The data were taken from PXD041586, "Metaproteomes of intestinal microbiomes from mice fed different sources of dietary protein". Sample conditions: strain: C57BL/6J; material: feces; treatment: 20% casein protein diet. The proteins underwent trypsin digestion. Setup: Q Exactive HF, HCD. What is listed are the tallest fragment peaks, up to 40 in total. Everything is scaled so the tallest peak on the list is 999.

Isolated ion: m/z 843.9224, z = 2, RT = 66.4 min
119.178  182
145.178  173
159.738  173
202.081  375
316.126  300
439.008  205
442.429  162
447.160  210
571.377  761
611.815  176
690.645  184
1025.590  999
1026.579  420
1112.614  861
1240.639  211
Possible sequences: {"SNNMQSPEEVPITLK": "highly likely, 90%"}
Modifications: none
Chemical formula: C71H119N19O26S
Calculated monoisotopic mass: 1685.8294 Da
Error: +0.5 ppm
Bond coverage: 6 of 14
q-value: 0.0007
From protein: Dipeptidase 1 (Dpep1, P31428)
Residues: 357-371
Observed mass: 1685.830 Da
Termini: one end was not made by the enzyme
Assignments: 202.081 is b2, 316.126 is b3, 447.160 is b4, 571.377 is y5, 1025.590 is y9, 1112.614 is y10